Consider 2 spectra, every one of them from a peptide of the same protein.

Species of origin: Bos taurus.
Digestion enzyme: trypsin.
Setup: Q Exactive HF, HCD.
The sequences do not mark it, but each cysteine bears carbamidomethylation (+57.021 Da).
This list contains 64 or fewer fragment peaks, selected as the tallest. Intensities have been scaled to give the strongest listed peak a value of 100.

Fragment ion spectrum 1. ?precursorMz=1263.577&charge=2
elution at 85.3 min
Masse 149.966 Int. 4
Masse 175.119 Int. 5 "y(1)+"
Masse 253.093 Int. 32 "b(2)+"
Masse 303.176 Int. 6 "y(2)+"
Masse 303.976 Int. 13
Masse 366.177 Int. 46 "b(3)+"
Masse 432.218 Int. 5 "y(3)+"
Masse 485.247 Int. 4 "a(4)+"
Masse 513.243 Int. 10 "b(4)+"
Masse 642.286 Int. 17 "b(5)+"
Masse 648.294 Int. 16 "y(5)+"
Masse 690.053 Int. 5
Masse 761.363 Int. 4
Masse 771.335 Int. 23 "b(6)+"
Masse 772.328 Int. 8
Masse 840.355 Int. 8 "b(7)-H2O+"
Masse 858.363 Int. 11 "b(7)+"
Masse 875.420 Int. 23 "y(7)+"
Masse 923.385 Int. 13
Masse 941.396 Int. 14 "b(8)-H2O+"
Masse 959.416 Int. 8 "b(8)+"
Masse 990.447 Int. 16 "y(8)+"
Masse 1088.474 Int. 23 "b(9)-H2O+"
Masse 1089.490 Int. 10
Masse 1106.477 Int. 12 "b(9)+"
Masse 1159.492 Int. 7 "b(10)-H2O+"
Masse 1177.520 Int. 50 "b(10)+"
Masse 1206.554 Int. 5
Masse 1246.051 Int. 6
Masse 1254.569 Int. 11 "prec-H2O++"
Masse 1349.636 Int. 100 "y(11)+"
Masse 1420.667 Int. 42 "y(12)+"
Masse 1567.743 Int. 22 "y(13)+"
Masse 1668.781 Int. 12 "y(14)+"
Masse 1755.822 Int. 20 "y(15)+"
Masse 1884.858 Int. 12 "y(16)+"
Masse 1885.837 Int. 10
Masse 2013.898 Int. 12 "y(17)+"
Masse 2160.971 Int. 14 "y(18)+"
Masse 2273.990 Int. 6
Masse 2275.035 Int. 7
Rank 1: DHLFEESTFAPYVDNISEEQR - very high

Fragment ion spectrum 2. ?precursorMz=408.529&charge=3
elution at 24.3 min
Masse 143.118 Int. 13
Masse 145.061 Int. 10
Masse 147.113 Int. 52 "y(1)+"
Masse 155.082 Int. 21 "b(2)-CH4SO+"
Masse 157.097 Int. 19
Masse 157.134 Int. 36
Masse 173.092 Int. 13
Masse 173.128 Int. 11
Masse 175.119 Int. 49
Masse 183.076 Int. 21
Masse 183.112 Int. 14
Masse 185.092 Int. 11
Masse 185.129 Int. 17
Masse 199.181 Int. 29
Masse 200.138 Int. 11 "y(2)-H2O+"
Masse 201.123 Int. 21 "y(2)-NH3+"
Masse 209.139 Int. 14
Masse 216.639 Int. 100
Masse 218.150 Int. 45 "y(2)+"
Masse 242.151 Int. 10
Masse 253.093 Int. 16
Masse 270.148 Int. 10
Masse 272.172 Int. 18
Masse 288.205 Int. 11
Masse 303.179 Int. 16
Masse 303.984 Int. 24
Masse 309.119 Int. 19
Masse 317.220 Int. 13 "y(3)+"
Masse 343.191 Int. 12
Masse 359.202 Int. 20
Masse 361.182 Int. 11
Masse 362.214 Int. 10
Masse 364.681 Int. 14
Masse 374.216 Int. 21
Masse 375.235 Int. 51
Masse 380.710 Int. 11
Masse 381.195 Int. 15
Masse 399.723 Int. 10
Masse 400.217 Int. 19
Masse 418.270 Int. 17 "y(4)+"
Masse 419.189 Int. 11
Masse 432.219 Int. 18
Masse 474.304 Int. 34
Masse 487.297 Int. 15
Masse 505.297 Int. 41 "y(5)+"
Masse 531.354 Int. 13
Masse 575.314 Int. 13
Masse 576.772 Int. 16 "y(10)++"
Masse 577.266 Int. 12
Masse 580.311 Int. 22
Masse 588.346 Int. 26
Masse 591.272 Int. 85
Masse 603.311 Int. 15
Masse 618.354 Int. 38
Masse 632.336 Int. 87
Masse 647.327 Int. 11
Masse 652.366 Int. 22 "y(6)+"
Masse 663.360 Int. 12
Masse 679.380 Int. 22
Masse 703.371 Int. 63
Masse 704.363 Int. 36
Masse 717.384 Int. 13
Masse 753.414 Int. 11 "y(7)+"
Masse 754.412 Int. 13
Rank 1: AM[Oxidation]DHTFSTVAK - very high

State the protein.
Reticulon (RTN1, E1BP30).

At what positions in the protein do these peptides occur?
AMDHTFSTVAK (88-98), DHLFEESTFAPYVDNISEEQR (252-272).

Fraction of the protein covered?
They account for 32 of the protein's 776 residues (4%).